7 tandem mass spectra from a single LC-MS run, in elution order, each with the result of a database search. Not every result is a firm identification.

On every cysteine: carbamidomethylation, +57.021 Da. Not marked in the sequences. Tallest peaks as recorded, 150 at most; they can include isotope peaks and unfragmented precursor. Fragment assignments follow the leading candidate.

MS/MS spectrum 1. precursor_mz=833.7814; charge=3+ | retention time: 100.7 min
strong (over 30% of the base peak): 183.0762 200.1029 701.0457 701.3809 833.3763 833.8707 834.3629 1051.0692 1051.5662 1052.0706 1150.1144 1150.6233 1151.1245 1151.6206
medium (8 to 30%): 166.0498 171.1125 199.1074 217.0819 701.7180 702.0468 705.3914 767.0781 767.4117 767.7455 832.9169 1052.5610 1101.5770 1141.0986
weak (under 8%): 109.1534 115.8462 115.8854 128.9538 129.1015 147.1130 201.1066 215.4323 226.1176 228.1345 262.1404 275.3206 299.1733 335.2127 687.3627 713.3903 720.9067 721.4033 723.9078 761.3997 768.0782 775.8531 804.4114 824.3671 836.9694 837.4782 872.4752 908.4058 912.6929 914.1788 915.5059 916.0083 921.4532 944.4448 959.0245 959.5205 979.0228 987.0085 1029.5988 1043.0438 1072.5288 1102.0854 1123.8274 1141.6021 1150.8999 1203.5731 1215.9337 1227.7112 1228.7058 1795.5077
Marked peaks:
* 147.1130 = y_1 +K
* 705.3914 = y_6
* 1029.5988 = y_9 +PVK
* 1227.7112 = y_11 +PT
* 915.5059 = y_17++
* 959.0245 = y_18++ +S
* 1051.0692 = y_20++ +PS
* 1101.5770 = y_21++ +T
* 1150.1144 = y_22++ +P
* 767.0781 = y_22+++
* 200.1029 = b_2 +AQ
* 129.1015 = y_1-H2O
* 1141.0986 = y_22-H2O++
* 183.0762 = b_2-NH3
* 171.1125 = int. PT-CO
* 199.1074 = int. PT
* 226.1176 = int. QP
* 201.1066 = b_2 M+1
* 767.4117 = y_22+++ M+1
* 767.7455 = y_22+++ M+2
* 768.0782 = y_22+++ M+3
* 916.0083 = y_17++ M+1
* 959.5205 = y_18++ M+1
* 1051.5662 = y_20++ M+1
* 1052.0706 = y_20++ M+2
* 1102.0854 = y_21++ M+1
* 1141.6021 = y_22-H2O++ M+1
* 1150.6233 = y_22++ M+1
* 1151.1245 = y_22++ M+2
* 1151.6206 = y_22++ M+3
* 1228.7058 = y_11 M+1
Hits:
  AQPTPSSSATQSKPTPVKPNYALK selected as M+1 [90%]
Intensity explained: 57%

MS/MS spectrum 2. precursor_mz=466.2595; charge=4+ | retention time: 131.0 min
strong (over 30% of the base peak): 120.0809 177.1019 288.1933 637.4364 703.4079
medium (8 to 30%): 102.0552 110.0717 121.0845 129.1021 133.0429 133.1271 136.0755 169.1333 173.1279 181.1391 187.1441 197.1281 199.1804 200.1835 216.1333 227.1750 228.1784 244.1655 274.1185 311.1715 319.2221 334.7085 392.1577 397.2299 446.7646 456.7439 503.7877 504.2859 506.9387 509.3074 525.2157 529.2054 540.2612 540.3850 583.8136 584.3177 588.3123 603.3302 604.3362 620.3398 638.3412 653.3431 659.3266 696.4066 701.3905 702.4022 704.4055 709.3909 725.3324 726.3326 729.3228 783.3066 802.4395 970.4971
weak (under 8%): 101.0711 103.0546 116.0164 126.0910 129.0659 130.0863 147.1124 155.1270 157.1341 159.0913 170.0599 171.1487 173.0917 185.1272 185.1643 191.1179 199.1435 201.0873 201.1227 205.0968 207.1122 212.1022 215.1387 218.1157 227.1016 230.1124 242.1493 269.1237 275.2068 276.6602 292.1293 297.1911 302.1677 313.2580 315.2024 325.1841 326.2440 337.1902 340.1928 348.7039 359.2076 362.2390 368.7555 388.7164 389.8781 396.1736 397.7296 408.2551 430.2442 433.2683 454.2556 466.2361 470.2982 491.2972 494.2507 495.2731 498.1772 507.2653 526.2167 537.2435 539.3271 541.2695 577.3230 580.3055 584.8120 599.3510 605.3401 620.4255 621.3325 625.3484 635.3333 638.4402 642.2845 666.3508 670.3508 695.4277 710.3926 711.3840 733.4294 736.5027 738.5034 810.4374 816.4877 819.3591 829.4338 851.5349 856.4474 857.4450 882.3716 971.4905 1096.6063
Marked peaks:
* 147.1124 = y_1 +K
* 275.2068 = y_2 +K
* 362.2390 = y_3 +S
* 509.3074 = y_4 +F
* 638.3412 = y_5 +E
* 709.3909 = y_6 +A
* 856.4474 = y_7 +F
* 970.4971 = y_8 +N
* 583.8136 = y_10++ +PV
* 129.1021 = b_2++ +KK
* 696.4066 = b_6
* 348.7039 = b_6++
* 397.2299 = b_7++ +P
* 446.7646 = b_8++ +V
* 503.7877 = b_9++ +N
* 577.3230 = b_10++ +F
* 130.0863 = y_1-NH3
* 491.2972 = y_4-H2O
* 620.3398 = y_5-H2O
* 580.3055 = b_5-NH3
* 340.1928 = b_6-NH3++
* 388.7164 = b_7-NH3++
* 495.2731 = b_9-NH3++
* 311.1715 = int. PVN
* 102.0552 = imm E
* 120.0809 = imm F
* 121.0845 = imm F M+1
* 397.7296 = b_7++ M+1
* 504.2859 = b_9++ M+1
* 584.3177 = y_10++ M+1
* 710.3926 = y_6 M+1
* 857.4450 = y_7 M+1
Hits:
  KKNPEVPVNFAEFSKK [99%]
Intensity explained: 25%

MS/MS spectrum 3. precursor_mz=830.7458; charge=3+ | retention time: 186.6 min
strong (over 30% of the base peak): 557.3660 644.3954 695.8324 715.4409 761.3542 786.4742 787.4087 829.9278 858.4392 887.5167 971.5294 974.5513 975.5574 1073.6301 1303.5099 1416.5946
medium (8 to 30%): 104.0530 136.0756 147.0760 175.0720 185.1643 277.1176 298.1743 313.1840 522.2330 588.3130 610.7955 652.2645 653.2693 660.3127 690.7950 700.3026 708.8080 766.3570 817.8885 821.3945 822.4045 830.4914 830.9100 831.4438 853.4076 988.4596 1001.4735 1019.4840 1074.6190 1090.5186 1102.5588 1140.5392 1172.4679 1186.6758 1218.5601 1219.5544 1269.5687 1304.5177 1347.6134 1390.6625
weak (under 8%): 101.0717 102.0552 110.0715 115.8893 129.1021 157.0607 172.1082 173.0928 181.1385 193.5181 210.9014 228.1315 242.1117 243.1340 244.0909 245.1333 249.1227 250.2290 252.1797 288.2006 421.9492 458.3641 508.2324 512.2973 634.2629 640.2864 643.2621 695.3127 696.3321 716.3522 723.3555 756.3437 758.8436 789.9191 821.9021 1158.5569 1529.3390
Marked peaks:
* 557.3660 = y_5
* 644.3954 = y_6 +S
* 715.4409 = y_7 +A
* 786.4742 = y_8 +A
* 887.5167 = y_9 +T
* 974.5513 = y_10 +S
* 1073.6301 = y_11 +V
* 175.0720 = b_2 +SS
* 1172.4679 = b_12
* 1303.5099 = b_13 +M
* 652.2645 = b_13++
* 1416.5946 = b_14 +L
* 708.8080 = b_14++
* 129.1021 = y_1-H2O
* 157.0607 = b_2-H2O
* 244.0909 = b_3-H2O
* 643.2621 = b_13-H2O++
* 700.3026 = b_14-NH3++
* 147.0760 = a_2
* 173.0928 = int. TA
* 245.1333 = int. ML
* 298.1743 = int. PSL
* 522.2330 = int. PEHSA
* 653.2693 = int. PEHSAM
* 101.0717 = imm Q
* 102.0552 = imm E
* 104.0530 = imm M
* 110.0715 = imm H
* 975.5574 = y_10 M+1
* 1304.5177 = b_13 M+1
Hits:
  SSSSSSQPEHSAMLVSTAASPSLIK selected as M+1 [90%]
Intensity explained: 45%

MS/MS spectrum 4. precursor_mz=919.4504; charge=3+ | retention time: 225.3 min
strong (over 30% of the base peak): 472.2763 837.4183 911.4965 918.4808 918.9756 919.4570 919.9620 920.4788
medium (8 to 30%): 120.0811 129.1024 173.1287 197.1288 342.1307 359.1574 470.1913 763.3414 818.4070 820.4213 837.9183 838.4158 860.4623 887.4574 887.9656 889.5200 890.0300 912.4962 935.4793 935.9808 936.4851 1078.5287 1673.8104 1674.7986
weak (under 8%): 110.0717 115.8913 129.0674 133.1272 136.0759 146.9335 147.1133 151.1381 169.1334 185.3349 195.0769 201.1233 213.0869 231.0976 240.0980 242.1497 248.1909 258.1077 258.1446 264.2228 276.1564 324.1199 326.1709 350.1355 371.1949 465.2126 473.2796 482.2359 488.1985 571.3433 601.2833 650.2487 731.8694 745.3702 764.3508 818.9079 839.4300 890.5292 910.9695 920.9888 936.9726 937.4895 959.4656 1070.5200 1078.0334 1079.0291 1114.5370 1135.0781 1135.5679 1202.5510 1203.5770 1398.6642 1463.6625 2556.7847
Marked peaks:
* 147.1133 = y_1 +K
* 276.1564 = y_2 +E
* 472.2763 = y_4 +PV
* 571.3433 = y_5 +V
* 911.4965 = y_8 +PGW
* 837.4183 = y_15++
* 935.4793 = y_17++ +PV
* 1078.0334 = y_20++ +NGN
* 231.0976 = b_2 +ET
* 488.1985 = b_4 +EQ
* 601.2833 = b_5 +I
* 129.1024 = y_1-H2O
* 258.1446 = y_2-H2O
* 213.0869 = b_2-H2O
* 342.1307 = b_3-H2O
* 470.1913 = b_4-H2O
* 326.1709 = int. PVE
* 359.1574 = int. TEQ
* 371.1949 = int. EQI
* 650.2487 = int. PDENGH
* 110.0717 = imm H
* 473.2796 = y_4 M+1
* 837.9183 = y_15++ M+1
* 838.4158 = y_15++ M+2
* 912.4962 = y_8 M+1
* 935.9808 = y_17++ M+1
* 936.4851 = y_17++ M+2
* 1078.5287 = y_20++ M+1
* 1079.0291 = y_20++ M+2
Hits:
  ETEQINGNPVPDENGHIPGWVPVEK selected as M+1 [75%]
  ETEQIN(deam)GNPVPDENGHIPGWVPVEK [10%]

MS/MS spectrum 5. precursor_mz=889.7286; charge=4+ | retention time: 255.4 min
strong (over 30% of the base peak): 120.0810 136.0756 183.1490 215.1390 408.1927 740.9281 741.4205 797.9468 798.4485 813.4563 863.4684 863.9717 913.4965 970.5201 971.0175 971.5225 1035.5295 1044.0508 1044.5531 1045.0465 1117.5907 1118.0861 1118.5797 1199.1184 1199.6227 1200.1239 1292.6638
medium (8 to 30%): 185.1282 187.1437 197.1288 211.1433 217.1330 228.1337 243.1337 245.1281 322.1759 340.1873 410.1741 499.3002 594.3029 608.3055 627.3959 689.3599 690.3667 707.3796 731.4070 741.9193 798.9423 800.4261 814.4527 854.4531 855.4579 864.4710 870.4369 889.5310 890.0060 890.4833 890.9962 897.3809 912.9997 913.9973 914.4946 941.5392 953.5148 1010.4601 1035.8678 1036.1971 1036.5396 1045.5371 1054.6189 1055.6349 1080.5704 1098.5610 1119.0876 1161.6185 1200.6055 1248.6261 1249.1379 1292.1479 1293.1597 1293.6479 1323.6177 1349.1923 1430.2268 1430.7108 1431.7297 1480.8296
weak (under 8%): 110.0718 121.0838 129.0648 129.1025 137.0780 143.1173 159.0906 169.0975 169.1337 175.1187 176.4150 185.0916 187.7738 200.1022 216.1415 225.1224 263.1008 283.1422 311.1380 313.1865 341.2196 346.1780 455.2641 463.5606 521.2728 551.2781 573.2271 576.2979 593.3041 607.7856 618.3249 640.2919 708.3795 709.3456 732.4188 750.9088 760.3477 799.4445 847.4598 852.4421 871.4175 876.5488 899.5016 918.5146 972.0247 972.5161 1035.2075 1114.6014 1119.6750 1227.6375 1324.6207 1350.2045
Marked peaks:
* 175.1187 = y_1 +R
* 499.3002 = y_4 +PQV
* 627.3959 = y_5 +K
* 813.4563 = y_7 +GE
* 941.5392 = y_8 +K
* 1054.6189 = y_9 +L
* 1480.8296 = y_13
* 740.9281 = y_13++
* 797.9468 = y_14++ +N
* 863.4684 = y_15++ +M
* 912.9997 = y_16++ +V
* 970.5201 = y_17++ +D
* 1044.0508 = y_18++ +F
* 1117.5907 = y_19++ +F
* 1199.1184 = y_20++ +Y
* 1248.6261 = y_21++ +V
* 1292.1479 = y_22++ +S
* 1430.2268 = y_24++ +YL
* 1035.2075 = y_26+++ +PF
* 243.1337 = b_2 +EI
* 340.1873 = b_3 +P
* 854.4531 = y_15-H2O++
* 1035.5295 = y_18-NH3++
* 225.1224 = b_2-H2O
* 322.1759 = b_3-H2O
* 215.1390 = a_2
* 183.1490 = int. IP-CO
* 185.0916 = int. PS
* 211.1433 = int. IP
* 217.1330 = int. PF-CO
* 228.1337 = int. QV
* 245.1281 = int. PF
* 263.1008 = int. FD
* 283.1422 = int. FY-CO
* 311.1380 = int. FY
* 408.1927 = int. PFY
* 410.1741 = int. FFD
* 455.2641 = int. PIPF
* 521.2728 = int. IPFY
* 608.3055 = int. PFYLS
* 618.3249 = int. PIPFY
* 707.3796 = int. PFYLSV
* 731.4070 = int. PIPFYL
* 120.0810 = imm F
* 136.0756 = imm Y
* 121.0838 = imm F M+1
* 137.0780 = imm Y M+1
* 216.1415 = a_2 M+1
* 708.3795 = int. PFYLSV M+1
* 798.4485 = y_14++ M+1
* 814.4527 = y_7 M+1
* 863.9717 = y_15++ M+1
* 864.4710 = y_15++ M+2
* 913.4965 = y_16++ M+1
* 913.9973 = y_16++ M+2
* 914.4946 = y_16++ M+3
* 971.0175 = y_17++ M+1
* 971.5225 = y_17++ M+2
* 972.0247 = y_17++ M+3
* 1044.5531 = y_18++ M+1
* 1045.0465 = y_18++ M+2
* 1118.0861 = y_19++ M+1
* 1118.5797 = y_19++ M+2
* 1119.0876 = y_19++ M+3
* 1199.6227 = y_20++ M+1
* 1200.1239 = y_20++ M+2
* 1249.1379 = y_21++ M+1
Hits:
  EIPIPFYLSVYFFDVMNPSEILKGEKPQVR [90%]
Intensity explained: 70%

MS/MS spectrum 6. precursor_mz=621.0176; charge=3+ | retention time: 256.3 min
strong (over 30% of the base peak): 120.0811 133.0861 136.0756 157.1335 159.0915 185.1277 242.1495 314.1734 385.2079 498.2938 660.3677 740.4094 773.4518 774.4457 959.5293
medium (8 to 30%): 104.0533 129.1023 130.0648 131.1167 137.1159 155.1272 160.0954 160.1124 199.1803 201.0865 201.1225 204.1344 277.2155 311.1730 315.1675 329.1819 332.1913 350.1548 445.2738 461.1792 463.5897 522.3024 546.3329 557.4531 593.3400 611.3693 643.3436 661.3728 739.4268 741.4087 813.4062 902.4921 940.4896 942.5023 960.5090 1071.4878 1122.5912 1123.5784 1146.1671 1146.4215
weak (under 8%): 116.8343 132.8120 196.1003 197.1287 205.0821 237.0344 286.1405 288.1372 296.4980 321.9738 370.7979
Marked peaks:
* 204.1344 = y_2 +GK
* 332.1913 = y_3 +Q
* 445.2738 = y_4 +L
* 546.3329 = y_5 +T
* 660.3677 = y_6 +N
* 773.4518 = y_7 +I
* 959.5293 = y_8 +W
* 1122.5912 = y_9 +Y
* 774.4457 = y_13++
* 185.1277 = b_2 +AI
* 314.1734 = b_3 +E
* 385.2079 = b_4 +A
* 498.2938 = b_5 +L
* 611.3693 = b_6 +L
* 739.4268 = b_7 +Q
* 902.4921 = b_8 +Y
* 129.1023 = y_1-H2O
* 315.1675 = y_3-NH3
* 643.3436 = y_6-NH3
* 942.5023 = y_8-NH3
* 157.1335 = a_2
* 201.0865 = int. EA
* 242.1495 = int. LQ
* 311.1730 = int. INT-H2O
* 329.1819 = int. INT
* 136.0756 = imm Y
* 159.0915 = imm W
* 160.0954 = imm W M+1
* 661.3728 = y_6 M+1
Hits:
  AIEALLQYWINTLQGK [90%]
Intensity explained: 65%

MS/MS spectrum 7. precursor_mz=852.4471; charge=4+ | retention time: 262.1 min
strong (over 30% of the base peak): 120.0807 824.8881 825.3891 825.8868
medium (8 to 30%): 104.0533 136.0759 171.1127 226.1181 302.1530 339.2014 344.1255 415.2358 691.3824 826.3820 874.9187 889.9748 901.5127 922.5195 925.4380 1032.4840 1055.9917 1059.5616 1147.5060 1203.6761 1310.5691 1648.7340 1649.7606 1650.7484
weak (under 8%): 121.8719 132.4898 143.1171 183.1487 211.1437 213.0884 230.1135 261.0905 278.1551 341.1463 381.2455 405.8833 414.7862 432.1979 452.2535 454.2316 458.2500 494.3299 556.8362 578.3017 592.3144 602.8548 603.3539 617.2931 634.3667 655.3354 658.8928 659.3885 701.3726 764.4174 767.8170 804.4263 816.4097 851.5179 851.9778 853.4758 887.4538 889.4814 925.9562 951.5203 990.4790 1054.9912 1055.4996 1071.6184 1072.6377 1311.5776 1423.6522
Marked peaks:
* 655.3354 = y_5
* 1032.4840 = y_8 +FTE
* 1147.5060 = y_9 +D
* 1310.5691 = y_10 +Y
* 1423.6522 = y_11 +L
* 824.8881 = y_13++ +PQ
* 1054.9912 = y_17++
* 171.1127 = b_2 +VA
* 302.1530 = b_3 +M
* 415.2358 = b_4 +L
* 578.3017 = b_5 +Y
* 691.3824 = b_6 +L
* 901.5127 = b_8 +PL
* 1071.6184 = b_10 +IG
* 143.1171 = a_2
* 183.1487 = int. LP-CO
* 211.1437 = int. LP
* 226.1181 = int. PQ
* 261.0905 = int. ME
* 339.2014 = int. PQL
* 381.2455 = int. PLIG
* 494.3299 = int. PLIGI
* 617.2931 = int. PQLYD
* 104.0533 = imm M
* 120.0807 = imm F
* 136.0759 = imm Y
* 825.3891 = y_13++ M+1
* 825.8868 = y_13++ M+2
* 826.3820 = y_13++ M+3
* 1055.4996 = y_17++ M+1
* 1311.5776 = y_10 M+1
Hits:
  VAMLYLPLIGIIMETVPQLYDFTETHNQR selected as M+1 [90%]
Intensity explained: 65%

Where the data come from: Derived from Homo sapiens. SILAC-labelled cell lysates mixed 1:1:1, LysC/trypsin digestion, TiO2 phosphopeptide enrichment (three rounds); nanoLC C18 50 cm, 250 min gradient, Q Exactive DDA Top10 (phospho) or Top12 (proteome); MaxQuant. Sample details: strain: HCT116; material: cells; medium: SILAC RPMI 1640 with dialysed fetal bovine serum; method: triple SILAC, Q Exactive DDA Top12 proteome. Digestion protease: trypsin. Fragmentation by HCD.